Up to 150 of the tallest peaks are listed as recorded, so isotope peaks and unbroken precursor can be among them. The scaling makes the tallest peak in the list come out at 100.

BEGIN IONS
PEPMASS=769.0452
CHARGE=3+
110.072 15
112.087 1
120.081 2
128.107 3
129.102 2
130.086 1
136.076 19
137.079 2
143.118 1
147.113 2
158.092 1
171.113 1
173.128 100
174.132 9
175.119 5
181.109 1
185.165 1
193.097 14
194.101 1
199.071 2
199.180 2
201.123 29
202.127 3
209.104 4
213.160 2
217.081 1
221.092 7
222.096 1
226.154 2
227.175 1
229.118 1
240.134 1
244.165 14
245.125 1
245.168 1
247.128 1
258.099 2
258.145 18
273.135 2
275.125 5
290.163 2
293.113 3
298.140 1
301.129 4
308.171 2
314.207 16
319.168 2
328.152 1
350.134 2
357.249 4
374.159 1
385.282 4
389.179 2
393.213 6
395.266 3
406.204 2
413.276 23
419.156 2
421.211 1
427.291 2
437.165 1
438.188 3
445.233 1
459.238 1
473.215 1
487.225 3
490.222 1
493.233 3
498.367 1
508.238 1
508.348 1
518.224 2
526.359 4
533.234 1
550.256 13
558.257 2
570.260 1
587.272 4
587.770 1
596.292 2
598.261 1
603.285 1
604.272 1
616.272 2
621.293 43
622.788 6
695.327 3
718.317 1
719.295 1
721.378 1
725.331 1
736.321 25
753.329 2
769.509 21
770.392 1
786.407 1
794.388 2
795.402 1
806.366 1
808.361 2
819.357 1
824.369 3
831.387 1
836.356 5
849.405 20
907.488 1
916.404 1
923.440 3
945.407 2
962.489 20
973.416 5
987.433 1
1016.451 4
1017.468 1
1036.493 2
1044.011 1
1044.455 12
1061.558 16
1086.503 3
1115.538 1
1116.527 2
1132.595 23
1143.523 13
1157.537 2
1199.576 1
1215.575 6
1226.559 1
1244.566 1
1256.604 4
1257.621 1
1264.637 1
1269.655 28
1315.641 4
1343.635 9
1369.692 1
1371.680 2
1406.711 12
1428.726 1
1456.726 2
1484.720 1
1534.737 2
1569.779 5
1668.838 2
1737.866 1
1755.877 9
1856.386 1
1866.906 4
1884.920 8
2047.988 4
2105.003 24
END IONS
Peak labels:
  173.128 a2+
  621.293 y7+
  201.123 b2+
  1269.655 y13+
  736.321 y8+
  2105.003 y20+
  1132.595 y12+
  849.405 y9+
  962.489 y10+
  136.076 Y immonium
  258.145 b3+
  1061.558 y11+
  110.072 H immonium
  193.097 int GY-CO
  550.256 b5+
  1406.711 y14+
  1755.877 b16+
  1343.635 b12+
  174.132 a2+ M+1
  1884.920 y18+
  221.092 int GY
  393.213 a4+
  622.788 b11++
  175.119 y1+
  275.125 int HH
  1866.906 y18-H2O+
  209.104 int HA
  1315.641 a12+
  587.272 b10++
  301.129 int YH
  2047.988 y19+
  493.233 y5+
  202.127 b2+ M+1
  293.113 int YE
  438.188 int YHH
  350.134 int GYE
  319.168 y3+
  389.179 y4-NH3+
  308.171 int HAV
  406.204 y4+
  199.180 int II-CO
  213.160 int VI
  273.135 int YH-CO
  199.071 int ES-H2O
  137.079 Y immonium M+1
  1668.838 y16+
  1456.726 b13+
  604.272 y7-NH3+
  185.165 int VI-CO
  194.101 int GY-CO M+1
  437.165 int GYES
  445.233 int HHAV
  533.234 y6-NH3+
  229.118 int ID
  421.211 b4+
  1244.566 b11+
  587.770 b10++ M+1
  158.092 y1-NH3+
  227.175 int II
  719.295 y8-NH3+
  171.113 int LG
  603.285 y7-H2O+
  831.387 y9-H2O+
  217.081 int ES
  240.134 b3-H2O+
  1737.866 b16-H2O+
  1428.726 a13+
  247.128 int HH-CO
  181.109 int HA-CO
  1226.559 b11-H2O+
  143.118 int LG-CO
  718.317 y8-H2O+
  245.125 y2-NH3+
  112.087 R-NH3 immonium
  222.096 int GY M+1
Possible identities:
* SLGYESVYHHAVIIDAGSSGSR 99%
Molecular formula: C100H153N29O34
Intensity explained: 71%
Cleavages seen: 18 of 21
Order not fixed by the main ion series: S1-L2, V7-Y8, G20-S21

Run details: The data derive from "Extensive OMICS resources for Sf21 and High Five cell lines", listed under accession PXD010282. The study covers Spodoptera frugiperda and Trichoplusia ni. Sample details: strain: Sf21; material: cells; extract: tryptic peptides, high pH reversed-phase prefractionated; method: MaxQuant Andromeda peak list, HCD FTMS. The protein sample was treated with trypsin for digestion. The peak lists were processed by MaxQuant, which moves fragments of known charge to their 1+ m/z.